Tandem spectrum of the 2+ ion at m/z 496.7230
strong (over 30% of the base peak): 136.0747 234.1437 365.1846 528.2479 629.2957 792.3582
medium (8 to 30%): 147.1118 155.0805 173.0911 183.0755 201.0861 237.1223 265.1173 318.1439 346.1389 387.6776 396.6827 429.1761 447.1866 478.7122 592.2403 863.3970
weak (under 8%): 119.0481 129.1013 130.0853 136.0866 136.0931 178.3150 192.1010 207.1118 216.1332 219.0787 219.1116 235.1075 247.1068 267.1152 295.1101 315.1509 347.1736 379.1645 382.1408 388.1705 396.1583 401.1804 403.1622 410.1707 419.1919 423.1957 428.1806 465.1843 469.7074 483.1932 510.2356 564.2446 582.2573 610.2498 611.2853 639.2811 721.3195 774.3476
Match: EAYTYMSK 99%
Modified residues: none
Elemental formula: C44H65N9O15S
Theoretical neutral mass: 991.4321 Da
Backbone bonds with an ion: 7 of 7
Neutral mass: 991.431 Da
Order not shown by the fragments: none
Peak labels: y1 = 147.1118; y2 = 234.1437; y3 = 365.1846; y4 = 528.2479; y5 = 629.2957; y5^2 = 315.1509; y6 = 792.3582; y6^2 = 396.6827; y7 = 863.3970; b2 = 201.0861; y1-H2O = 129.1013; y1-NH3 = 130.0853; y2-H2O = 216.1332; y3-H2O = 347.1736; y4-H2O = 510.2356; y5-H2O = 611.2853; y6-H2O = 774.3476; y6-H2O^2 = 387.6776; y6-NH3^2 = 388.1705; y7-H2O^2 = 423.1957; b2-H2O = 183.0755; b3-H2O = 346.1389; b4-H2O = 447.1866; b5-H2O = 610.2498; a2 = 173.0911; internal AY-CO = 207.1118; internal MS = 219.0787; internal AY = 235.1075; internal YT-CO = 237.1223; internal YT-H2O = 247.1068; internal YT = 265.1173; internal YM-CO = 267.1152; internal YM = 295.1101; internal YMS = 382.1408; internal TYM = 396.1583; internal YTY-H2O = 410.1707; internal YTY = 428.1806; internal TYMS = 483.1932; imm Y = 136.0747

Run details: The study covers Yarrowia lipolytica and Rhodotorula toruloides. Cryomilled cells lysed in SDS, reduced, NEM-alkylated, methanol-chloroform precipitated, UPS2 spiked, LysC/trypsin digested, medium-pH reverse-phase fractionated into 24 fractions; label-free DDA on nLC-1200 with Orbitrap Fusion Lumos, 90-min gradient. Conditions of this sample: strain: IFO0880; material: cells; method: label-free data-dependent acquisition, Orbitrap Fusion Lumos. The digesting enzyme was trypsin. Fragmentation technique: HCD.